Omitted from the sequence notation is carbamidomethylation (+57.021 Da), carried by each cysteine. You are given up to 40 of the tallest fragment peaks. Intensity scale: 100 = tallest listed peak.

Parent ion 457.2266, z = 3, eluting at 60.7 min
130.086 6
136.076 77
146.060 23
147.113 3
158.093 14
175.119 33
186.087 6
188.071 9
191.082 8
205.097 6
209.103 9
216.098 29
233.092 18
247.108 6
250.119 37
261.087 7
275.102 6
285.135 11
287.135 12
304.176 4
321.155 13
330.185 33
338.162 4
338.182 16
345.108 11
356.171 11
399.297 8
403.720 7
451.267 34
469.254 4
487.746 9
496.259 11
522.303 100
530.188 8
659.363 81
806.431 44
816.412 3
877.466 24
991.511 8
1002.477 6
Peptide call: NYTNAFHALYR (confident, 99%)
Precursor mass error: +0.4 ppm | Intensity explained: 83% | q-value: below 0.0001
Ion assignments:
ion	m/z
Y immonium	136.076
y1-NH3	158.093
y1	175.119
int(NA)	186.087
int(HA)	209.103
int(TN)	216.098
a2	250.119
b2-NH3	261.087
int(FH)	285.135
int(TNA)	287.135
y2-NH3	321.155
y5++	330.185
y2	338.182
int(AFH)	356.171
y6++	403.720
y3	451.267
int(FHAL)	469.254
y8-NH3++	487.746
y8++	496.259
y4	522.303
y5	659.363
y6	806.431
y7	877.466
y8	991.511

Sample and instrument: Organism(s): Cajanus cajan. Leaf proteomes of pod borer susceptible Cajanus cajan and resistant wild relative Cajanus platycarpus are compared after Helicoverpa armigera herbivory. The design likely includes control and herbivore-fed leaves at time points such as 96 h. The sample: material: leaf. The proteins underwent trypsin digestion. Mass spectrometer: Q Exactive HF.